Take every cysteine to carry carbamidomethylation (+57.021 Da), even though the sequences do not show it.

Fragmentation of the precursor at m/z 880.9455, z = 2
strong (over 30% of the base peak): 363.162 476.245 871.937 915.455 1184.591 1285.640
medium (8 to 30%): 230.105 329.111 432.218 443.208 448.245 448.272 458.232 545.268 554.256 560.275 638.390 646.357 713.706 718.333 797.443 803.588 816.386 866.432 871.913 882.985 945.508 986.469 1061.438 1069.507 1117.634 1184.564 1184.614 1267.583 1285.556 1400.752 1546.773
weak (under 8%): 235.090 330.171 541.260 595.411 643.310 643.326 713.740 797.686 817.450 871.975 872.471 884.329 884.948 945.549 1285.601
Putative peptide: QSFITPTAVVYTYDR
Match confidence: fairly high, 90%
Modifications: none; Monoisotopic mass: 1759.8781 Da; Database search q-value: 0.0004; Taxon: Mus musculus; Precursor neutral mass: 1759.876 Da
Ions assigned: prec-H2O^2+ at 871.937 | y10 at 1184.591 | b3 at 363.162 | y11 at 1285.640 | y7 at 915.455 | b4 at 476.245 | b5-NH3 at 560.275 | b9 at 945.508 | y7^2+ at 458.232 | y4 at 554.256 | y6 at 816.386 | y11^2+ at 643.326

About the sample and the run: Source species: Mus musculus. Recorded for this sample: method: nanoLC-MS/MS, timsTOF Pro. Digestion was done with trypsin.